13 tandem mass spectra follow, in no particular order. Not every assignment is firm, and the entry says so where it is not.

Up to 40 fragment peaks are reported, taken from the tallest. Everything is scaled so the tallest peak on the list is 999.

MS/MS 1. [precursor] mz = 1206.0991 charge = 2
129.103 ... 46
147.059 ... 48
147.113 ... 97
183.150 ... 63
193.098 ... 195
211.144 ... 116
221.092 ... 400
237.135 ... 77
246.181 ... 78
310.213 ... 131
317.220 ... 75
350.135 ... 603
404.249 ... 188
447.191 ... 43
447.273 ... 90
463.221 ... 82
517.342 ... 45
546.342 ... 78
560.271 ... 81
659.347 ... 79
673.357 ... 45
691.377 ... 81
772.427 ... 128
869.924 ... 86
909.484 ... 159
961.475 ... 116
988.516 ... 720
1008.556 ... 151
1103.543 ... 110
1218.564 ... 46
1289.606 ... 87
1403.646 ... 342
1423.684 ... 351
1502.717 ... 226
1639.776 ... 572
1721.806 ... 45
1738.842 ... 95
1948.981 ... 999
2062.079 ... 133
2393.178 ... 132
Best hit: GYEIPIVHVNADDPEAC[+71.0371]LSAVK
ID confidence: 90%
Protein: 2-oxoglutarate dehydrogenase E1 component (odhA, P23129)
Peak assignments: {"147.113": "y1 +K", "246.181": "y2 +V", "317.220": "y3 +A", "404.249": "y4 +S", "691.377": "y6 +C[+71.0371]L", "988.516": "y9 +PEA", "1103.543": "y10 +D", "1218.564": "y11 +D", "1289.606": "y12 +A", "1403.646": "y13 +N", "1502.717": "y14 +V", "1639.776": "y15 +H", "1738.842": "y16 +V", "869.924": "y16++", "1948.981": "y18 +PI", "2062.079": "y19 +I", "221.092": "b2 +GY", "350.135": "b3 +E", "463.221": "b4 +I", "560.271": "b5 +P", "673.357": "b6 +I", "772.427": "b7 +V", "909.484": "b8 +H", "1008.556": "b9 +V", "1423.684": "b13", "129.103": "y1-H2O", "1721.806": "y16-NH3", "193.098": "a2", "183.150": "internal IP-CO", "211.144": "internal IP", "237.135": "internal VH", "310.213": "internal PIV", "447.273": "internal PIVH", "546.342": "internal PIVHV"}

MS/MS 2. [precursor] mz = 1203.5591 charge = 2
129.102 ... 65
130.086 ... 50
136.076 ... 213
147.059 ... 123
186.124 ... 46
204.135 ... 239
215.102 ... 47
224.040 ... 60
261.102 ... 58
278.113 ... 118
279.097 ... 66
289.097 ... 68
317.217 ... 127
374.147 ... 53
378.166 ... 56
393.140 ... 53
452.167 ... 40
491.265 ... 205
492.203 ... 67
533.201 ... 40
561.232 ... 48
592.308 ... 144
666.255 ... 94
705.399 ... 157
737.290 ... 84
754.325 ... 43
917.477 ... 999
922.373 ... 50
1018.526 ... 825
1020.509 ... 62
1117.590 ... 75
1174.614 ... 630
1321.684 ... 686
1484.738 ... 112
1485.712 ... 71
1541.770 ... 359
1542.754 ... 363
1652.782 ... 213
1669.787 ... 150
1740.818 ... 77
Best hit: VDYNC[+71.0371]AQGYFGVTPDLTC[+71.0371]LGK
ID confidence: 90%
Protein: Glutamate-1-semialdehyde 2,1-aminomutase (hemL, P30949)
Peak assignments: {"204.135": "y2 +GK", "317.217": "y3 +L", "491.265": "y4 +C[+71.0371]", "592.308": "y5 +T", "705.399": "y6 +L", "917.477": "y8 +PD", "1018.526": "y9 +T", "1117.590": "y10 +V", "1174.614": "y11 +G", "1321.684": "y12 +F", "1484.738": "y13 +Y", "1541.770": "y14 +G", "215.102": "b2 +VD", "378.166": "b3 +Y", "492.203": "b4 +N", "666.255": "b5 +C[+71.0371]", "737.290": "b6 +A", "922.373": "b8 +QG", "129.102": "y1-H2O", "130.086": "y1-NH3", "186.124": "y2-H2O", "1652.782": "y15-NH3", "261.102": "internal NC[+71.0371]-CO", "278.113": "internal YN", "279.097": "internal DY", "289.097": "internal NC[+71.0371]", "374.147": "internal C[+71.0371]AQ", "393.140": "internal DYN", "136.076": "immonium Y"}

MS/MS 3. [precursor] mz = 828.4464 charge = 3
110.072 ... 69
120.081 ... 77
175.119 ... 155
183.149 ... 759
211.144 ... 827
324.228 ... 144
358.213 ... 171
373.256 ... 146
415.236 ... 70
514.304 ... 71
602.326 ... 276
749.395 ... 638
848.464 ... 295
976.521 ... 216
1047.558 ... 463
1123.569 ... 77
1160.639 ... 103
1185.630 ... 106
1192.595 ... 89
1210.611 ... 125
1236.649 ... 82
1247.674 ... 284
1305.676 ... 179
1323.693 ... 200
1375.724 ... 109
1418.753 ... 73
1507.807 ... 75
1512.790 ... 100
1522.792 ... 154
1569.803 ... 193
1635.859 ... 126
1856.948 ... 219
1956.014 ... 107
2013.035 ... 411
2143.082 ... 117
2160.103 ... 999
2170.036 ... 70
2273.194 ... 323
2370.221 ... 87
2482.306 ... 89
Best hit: IPIFGVC[+71.0371]LGHQSIAQVFGGDVVR
ID confidence: 90%
Protein: Aminodeoxychorismate/anthranilate synthase component 2 (pabA, P28819)
Peak assignments: {"175.119": "y1 +R", "373.256": "y3 +VV", "602.326": "y6 +GGD", "749.395": "y7 +F", "848.464": "y8 +V", "976.521": "y9 +Q", "1047.558": "y10 +A", "1160.639": "y11 +I", "1247.674": "y12 +S", "1375.724": "y13 +Q", "1512.790": "y14 +H", "1569.803": "y15 +G", "1856.948": "y17 +C[+71.0371]L", "1956.014": "y18 +V", "2013.035": "y19 +G", "2160.103": "y20 +F", "2273.194": "y21 +I", "2370.221": "y22 +P", "1185.630": "y22++", "211.144": "b2 +IP", "324.228": "b3 +I", "1236.649": "b11", "1323.693": "b12 +S", "1507.807": "b14 +IA", "1635.859": "b15 +Q", "2143.082": "y20-NH3", "1305.676": "b12-H2O", "1418.753": "b13-H2O", "183.149": "a2", "358.213": "internal PIF", "415.236": "internal PIFG", "514.304": "internal PIFGV", "110.072": "immonium H", "120.081": "immonium F"}

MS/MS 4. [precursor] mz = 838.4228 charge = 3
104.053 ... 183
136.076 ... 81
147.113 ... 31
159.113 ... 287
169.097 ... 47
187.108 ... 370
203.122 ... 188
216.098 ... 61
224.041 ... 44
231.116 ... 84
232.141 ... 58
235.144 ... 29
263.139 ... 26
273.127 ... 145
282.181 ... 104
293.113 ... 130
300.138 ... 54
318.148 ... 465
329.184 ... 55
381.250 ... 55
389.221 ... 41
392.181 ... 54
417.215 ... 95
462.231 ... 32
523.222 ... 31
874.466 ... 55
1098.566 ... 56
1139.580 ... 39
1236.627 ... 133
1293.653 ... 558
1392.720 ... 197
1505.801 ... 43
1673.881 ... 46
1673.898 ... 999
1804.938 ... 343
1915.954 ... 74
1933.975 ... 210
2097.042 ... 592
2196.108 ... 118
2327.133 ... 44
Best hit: SVMVYEMPALVGPHQGELLTEGR
ID confidence: 99%
Protein: Cytochrome c biogenesis protein ResC (resC, P35162)
Peak assignments: {"232.141": "y2 +GR", "462.231": "y4 +TE", "874.466": "y8", "1139.580": "y10 +HQ", "1236.627": "y11 +P", "1293.653": "y12 +G", "1392.720": "y13 +V", "1505.801": "y14 +L", "1673.898": "y16 +PA", "1804.938": "y17 +M", "1933.975": "y18 +E", "2097.042": "y19 +Y", "2196.108": "y20 +V", "1098.566": "y20++", "2327.133": "y21 +M", "187.108": "b2 +SV", "318.148": "b3 +M", "417.215": "b4 +V", "1915.954": "y18-H2O", "169.097": "b2-H2O", "300.138": "b3-H2O", "159.113": "a2", "389.221": "a4", "203.122": "internal VM-CO", "231.116": "internal VM", "235.144": "internal VY-CO", "263.139": "internal VY", "282.181": "internal PAL", "293.113": "internal YE", "381.250": "internal PALV", "392.181": "internal VYE", "523.222": "internal MVYE", "104.053": "immonium M", "136.076": "immonium Y"}

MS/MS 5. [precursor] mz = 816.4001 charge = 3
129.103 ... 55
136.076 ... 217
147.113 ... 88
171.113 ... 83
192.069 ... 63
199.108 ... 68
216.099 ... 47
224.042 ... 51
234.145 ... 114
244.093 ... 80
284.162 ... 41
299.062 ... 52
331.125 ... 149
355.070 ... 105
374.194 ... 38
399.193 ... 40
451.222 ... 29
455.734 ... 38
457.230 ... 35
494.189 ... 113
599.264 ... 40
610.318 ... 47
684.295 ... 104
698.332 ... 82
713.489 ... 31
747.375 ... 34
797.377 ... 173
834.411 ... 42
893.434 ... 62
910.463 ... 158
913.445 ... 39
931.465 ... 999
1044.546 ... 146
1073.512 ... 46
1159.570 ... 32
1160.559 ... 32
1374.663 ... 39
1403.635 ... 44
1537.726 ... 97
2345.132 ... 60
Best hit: TPENNQIIYSQDIPSHYNVSK
ID confidence: 98%
Protein: Immunity protein YezG (yezG, C0H3X4)
Peak assignments: {"147.113": "y1 +K", "234.145": "y2 +S", "610.318": "y5 +YNV", "747.375": "y6 +H", "374.194": "y6++", "834.411": "y7 +S", "931.465": "y8 +P", "1044.546": "y9 +I", "1159.570": "y10 +D", "1374.663": "y12 +SQ", "1537.726": "y13 +Y", "199.108": "b2 +TP", "684.295": "b6", "797.377": "b7 +I", "910.463": "b8 +I", "1160.559": "b10 +YS", "1403.635": "b12 +QD", "129.103": "y1-H2O", "913.445": "y8-H2O", "457.230": "y8-H2O++", "893.434": "b8-NH3", "171.113": "a2", "216.099": "internal SQ", "244.093": "internal EN", "331.125": "internal SQD", "494.189": "internal YSQD", "136.076": "immonium Y"}

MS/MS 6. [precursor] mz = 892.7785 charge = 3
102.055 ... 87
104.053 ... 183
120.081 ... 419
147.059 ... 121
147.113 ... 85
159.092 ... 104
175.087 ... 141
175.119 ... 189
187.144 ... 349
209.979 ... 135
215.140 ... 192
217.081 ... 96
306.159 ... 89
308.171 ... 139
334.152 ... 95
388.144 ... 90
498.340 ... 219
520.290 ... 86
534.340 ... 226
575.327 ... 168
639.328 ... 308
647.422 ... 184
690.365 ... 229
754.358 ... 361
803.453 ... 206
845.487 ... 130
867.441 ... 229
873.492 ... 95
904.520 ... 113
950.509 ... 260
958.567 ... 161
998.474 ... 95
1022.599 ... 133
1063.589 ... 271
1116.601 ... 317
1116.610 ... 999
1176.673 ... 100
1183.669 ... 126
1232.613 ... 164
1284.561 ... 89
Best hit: IGHLLIEC[+71.0371]ILDTGNDMIDGFIM[+15.9949]R
ID confidence: 90%
Protein: Putative RNase YutE (yutE, O32126)
Peak assignments: {"175.119": "y1 +R", "639.328": "y5", "754.358": "y6 +D", "867.441": "y7 +I", "998.474": "y8 +M", "1284.561": "y11 +GND", "308.171": "b3 +IGH", "534.340": "b5 +LL", "647.422": "b6 +I", "950.509": "b8 +EC[+71.0371]", "1063.589": "b9 +I", "1176.673": "b10 +L", "575.327": "y5-CH4SO", "388.144": "internal DTGN", "102.055": "immonium E", "104.053": "immonium M", "120.081": "immonium F"}

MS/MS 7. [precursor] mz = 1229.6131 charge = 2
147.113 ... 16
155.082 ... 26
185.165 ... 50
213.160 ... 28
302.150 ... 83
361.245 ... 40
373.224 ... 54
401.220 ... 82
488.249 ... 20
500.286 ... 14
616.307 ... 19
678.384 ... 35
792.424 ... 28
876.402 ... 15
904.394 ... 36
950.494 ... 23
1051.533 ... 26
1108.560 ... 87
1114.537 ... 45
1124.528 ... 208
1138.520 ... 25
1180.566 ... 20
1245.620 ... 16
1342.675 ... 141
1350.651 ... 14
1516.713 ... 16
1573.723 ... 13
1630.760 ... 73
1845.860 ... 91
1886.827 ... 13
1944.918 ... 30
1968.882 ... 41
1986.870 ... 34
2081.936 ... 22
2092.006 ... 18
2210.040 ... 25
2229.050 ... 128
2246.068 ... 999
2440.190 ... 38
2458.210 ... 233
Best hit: VIPGFVSQGGC[+71.0371]PHGTGTGGPGYTIK
ID confidence: 90%
Protein: Peptidyl-prolyl cis-trans isomerase B (ppiB, P35137)
Peak assignments: {"147.113": "y1 +K", "361.245": "y3 +TI", "678.384": "y6 +PGY", "792.424": "y8 +GG", "950.494": "y10 +GT", "1051.533": "y11 +T", "1108.560": "y12 +G", "1245.620": "y13 +H", "1342.675": "y14 +P", "1516.713": "y15 +C[+71.0371]", "1573.723": "y16 +G", "1630.760": "y17 +G", "1845.860": "y19 +SQ", "1944.918": "y20 +V", "2092.006": "y21 +F", "2246.068": "y23 +PG", "213.160": "b2 +VI", "1350.651": "b13", "2229.050": "y23-NH3", "1114.537": "y23-H2O++", "185.165": "a2", "2458.210": "p", "155.082": "internal PG", "302.150": "internal PGF", "401.220": "internal PGFV", "488.249": "internal PGFVS", "616.307": "internal PGFVSQ"}

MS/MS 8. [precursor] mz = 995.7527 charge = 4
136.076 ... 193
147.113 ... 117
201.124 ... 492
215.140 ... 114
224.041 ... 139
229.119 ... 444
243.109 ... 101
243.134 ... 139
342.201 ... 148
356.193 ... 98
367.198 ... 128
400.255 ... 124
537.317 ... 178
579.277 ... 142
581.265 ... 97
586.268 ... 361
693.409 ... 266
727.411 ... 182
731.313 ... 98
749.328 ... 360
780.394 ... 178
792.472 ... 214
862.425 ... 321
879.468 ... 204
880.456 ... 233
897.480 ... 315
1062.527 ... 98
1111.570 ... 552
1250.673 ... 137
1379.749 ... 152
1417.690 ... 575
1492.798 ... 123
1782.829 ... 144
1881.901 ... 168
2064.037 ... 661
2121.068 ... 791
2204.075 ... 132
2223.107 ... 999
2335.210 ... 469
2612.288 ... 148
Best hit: QNIANGVTVPSC[+71.0371]INYITGPSNSADIEMDLVVGVHGPVK
ID confidence: 90%
Protein: Lactate utilization protein C (lutC, O32259)
Peak assignments: {"147.113": "y1 +K", "400.255": "y4 +GPV", "537.317": "y5 +H", "693.409": "y7 +GV", "792.472": "y8 +V", "1250.673": "y12", "1379.749": "y13 +E", "1492.798": "y14 +I", "2064.037": "y20", "2121.068": "y21 +G", "1111.570": "y22++ +T", "2335.210": "y23 +I", "2612.288": "y25 +NY", "243.109": "b2 +QN", "356.193": "b3 +I", "897.480": "b9", "2204.075": "y22-H2O", "581.265": "b6-NH3", "780.394": "b8-H2O", "879.468": "b9-H2O", "880.456": "b9-NH3", "201.124": "internal VT", "215.140": "internal IT", "229.119": "internal DI", "243.134": "internal IE", "586.268": "internal PSC[+71.0371]IN", "749.328": "internal PSC[+71.0371]INY", "136.076": "immonium Y"}

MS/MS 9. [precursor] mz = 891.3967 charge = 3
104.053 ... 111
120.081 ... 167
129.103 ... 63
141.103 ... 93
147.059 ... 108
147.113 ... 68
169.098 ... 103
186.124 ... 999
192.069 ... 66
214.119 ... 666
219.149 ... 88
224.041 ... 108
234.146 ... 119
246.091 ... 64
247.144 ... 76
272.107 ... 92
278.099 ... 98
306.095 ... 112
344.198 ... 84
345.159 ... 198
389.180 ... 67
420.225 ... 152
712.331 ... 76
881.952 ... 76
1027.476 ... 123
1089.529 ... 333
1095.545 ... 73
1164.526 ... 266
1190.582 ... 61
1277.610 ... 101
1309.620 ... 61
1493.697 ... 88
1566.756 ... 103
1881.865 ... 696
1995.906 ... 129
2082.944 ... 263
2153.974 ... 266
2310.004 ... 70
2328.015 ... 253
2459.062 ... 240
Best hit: NVMC[+71.0371]ASNPYQSEIHSEVYEWSK
ID confidence: 90%
Protein: Sulfite reductase [NADPH] hemoprotein beta-component (cysI, O32213)
Peak assignments: {"147.113": "y1 +K", "234.146": "y2 +S", "420.225": "y3 +W", "712.331": "y5 +YE", "1027.476": "y8 +SEV", "1164.526": "y9 +H", "1277.610": "y10 +I", "1493.697": "y12 +SE", "1881.865": "y15 +PYQ", "1995.906": "y16 +N", "2082.944": "y17 +S", "2153.974": "y18 +A", "2328.015": "y19 +C[+71.0371]", "2459.062": "y20 +M", "214.119": "b2 +NV", "345.159": "b3 +M", "129.103": "y1-H2O", "2310.004": "y19-H2O", "186.124": "a2", "246.091": "internal C[+71.0371]A", "278.099": "internal MC[+71.0371]-CO", "306.095": "internal MC[+71.0371]", "389.180": "internal PYQ", "104.053": "immonium M"}

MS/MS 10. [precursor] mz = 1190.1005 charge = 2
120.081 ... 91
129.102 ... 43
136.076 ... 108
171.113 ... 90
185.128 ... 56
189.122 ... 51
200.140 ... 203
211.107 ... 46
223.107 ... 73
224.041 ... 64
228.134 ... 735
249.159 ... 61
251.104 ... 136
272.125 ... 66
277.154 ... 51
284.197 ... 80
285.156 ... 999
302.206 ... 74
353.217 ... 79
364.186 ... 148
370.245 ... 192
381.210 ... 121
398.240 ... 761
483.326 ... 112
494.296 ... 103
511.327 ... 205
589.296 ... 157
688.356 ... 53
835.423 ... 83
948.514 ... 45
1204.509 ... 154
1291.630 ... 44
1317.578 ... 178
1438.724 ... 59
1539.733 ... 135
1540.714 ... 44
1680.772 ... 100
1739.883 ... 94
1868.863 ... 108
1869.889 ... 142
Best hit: NLGILPEDEDDKEFVISYLGL
ID confidence: 90%
Protein: Immunity protein YezG (yezG, C0H3X4)
Peak assignments: {"189.122": "y2 +GL", "302.206": "y3 +L", "1868.863": "y16", "228.134": "b2 +NL", "285.156": "b3 +G", "398.240": "b4 +I", "511.327": "b5 +L", "171.113": "y2-H2O", "284.197": "y3-H2O", "211.107": "b2-NH3", "381.210": "b4-NH3", "494.296": "b5-NH3", "835.423": "b8-NH3", "200.140": "a2", "370.245": "a4", "483.326": "a5", "223.107": "internal SY-CO", "249.159": "internal YL-CO", "251.104": "internal SY", "277.154": "internal YL", "364.186": "internal ISY", "120.081": "immonium F", "136.076": "immonium Y"}

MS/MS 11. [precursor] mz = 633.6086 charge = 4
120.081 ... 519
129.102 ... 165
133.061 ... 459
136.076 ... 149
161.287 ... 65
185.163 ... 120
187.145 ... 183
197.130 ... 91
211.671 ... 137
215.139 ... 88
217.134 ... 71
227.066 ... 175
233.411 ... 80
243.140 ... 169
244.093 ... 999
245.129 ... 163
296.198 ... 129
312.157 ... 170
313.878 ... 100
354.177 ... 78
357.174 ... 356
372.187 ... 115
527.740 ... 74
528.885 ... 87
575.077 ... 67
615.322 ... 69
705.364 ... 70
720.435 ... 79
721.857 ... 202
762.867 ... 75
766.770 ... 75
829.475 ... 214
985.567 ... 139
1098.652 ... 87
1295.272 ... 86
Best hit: LTVFENVAFALEVIGEQPSVIKK
ID confidence: 60%
Peak assignments: {"985.567": "y9", "1098.652": "y10 +I", "829.475": "y15++", "215.139": "b2 +LT", "129.102": "y1-H2O", "197.130": "b2-H2O", "296.198": "b3-H2O", "187.145": "a2", "120.081": "immonium F"}

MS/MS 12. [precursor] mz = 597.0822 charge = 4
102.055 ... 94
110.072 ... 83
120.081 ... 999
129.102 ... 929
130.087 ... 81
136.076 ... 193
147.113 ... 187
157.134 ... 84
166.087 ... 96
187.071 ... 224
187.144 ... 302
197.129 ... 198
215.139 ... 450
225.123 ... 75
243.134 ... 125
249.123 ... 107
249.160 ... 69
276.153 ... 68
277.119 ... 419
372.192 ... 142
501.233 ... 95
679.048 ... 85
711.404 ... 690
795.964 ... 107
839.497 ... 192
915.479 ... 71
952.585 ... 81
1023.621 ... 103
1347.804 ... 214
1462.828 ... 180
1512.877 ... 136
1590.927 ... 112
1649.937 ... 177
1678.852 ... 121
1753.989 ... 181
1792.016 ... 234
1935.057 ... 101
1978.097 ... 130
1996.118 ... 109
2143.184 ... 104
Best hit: ELFELYKDPNLAIKPPQLEK
ID confidence: 99%
Protein: Probable 6-phospho-beta-glucosidase (licH, P46320)
Peak assignments: {"147.113": "y1 +K", "276.153": "y2 +E", "711.404": "y6", "839.497": "y7 +K", "952.585": "y8 +I", "1023.621": "y9 +A", "1347.804": "y12 +PNL", "1462.828": "y13 +D", "1590.927": "y14 +K", "795.964": "y14++", "1753.989": "y15 +Y", "1996.118": "y17 +EL", "2143.184": "y18 +F", "243.134": "b2 +EL", "129.102": "y1-H2O", "130.087": "y1-NH3", "1978.097": "y17-H2O", "225.123": "b2-H2O", "372.192": "b3-H2O", "501.233": "b4-H2O", "102.055": "a1", "215.139": "a2", "249.123": "internal FE-CO", "277.119": "internal FE", "120.081": "immonium F", "136.076": "immonium Y"}

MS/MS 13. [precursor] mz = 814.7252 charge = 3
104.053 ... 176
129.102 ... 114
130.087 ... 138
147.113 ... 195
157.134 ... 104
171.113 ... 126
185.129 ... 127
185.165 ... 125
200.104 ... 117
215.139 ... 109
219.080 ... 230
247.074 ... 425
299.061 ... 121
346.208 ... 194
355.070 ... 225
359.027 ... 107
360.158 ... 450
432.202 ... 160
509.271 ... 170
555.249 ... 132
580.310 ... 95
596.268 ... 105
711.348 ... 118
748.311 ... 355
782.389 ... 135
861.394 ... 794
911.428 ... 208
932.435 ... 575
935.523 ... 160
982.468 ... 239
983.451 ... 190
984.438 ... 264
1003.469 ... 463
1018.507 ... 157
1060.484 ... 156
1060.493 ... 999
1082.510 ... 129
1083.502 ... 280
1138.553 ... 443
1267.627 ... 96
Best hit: M[+15.9949]C[+71.0371]NQIAIAAGMIGVAEAMAYAQK
ID confidence: 90%
Protein: Uncharacterized oxidoreductase YkwC (ykwC, O34948)
Peak assignments: {"147.113": "y1 +K", "346.208": "y3 +AQ", "509.271": "y4 +Y", "580.310": "y5 +A", "711.348": "y6 +M", "782.389": "y7 +A", "911.428": "y8 +E", "982.468": "y9 +A", "1138.553": "y11 +GV", "748.311": "b6", "861.394": "b7 +I", "932.435": "b8 +A", "1003.469": "b9 +A", "1060.493": "b10 +G", "129.102": "y1-H2O", "130.087": "y1-NH3", "157.134": "internal IA-CO", "171.113": "internal IG", "185.129": "internal IA", "200.104": "internal AQ", "104.053": "immonium M"}

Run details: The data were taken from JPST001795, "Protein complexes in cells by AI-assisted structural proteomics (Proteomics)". The sample was obtained from Bacillus subtilis subsp. subtilis str. 168. In-cell crosslinking mass spectrometry (DSSO crosslinker) and co-fractionation mass spectrometry were combined to identify protein–protein interactions in Bacillus subtilis 168. The interactions were then modelled with AlphaFold-Multimer. A whole-cell label-free proteome of untreated cells was used to estimate protein abundance. Digestion was done with trypsin. MS/MS acquired on Q Exactive.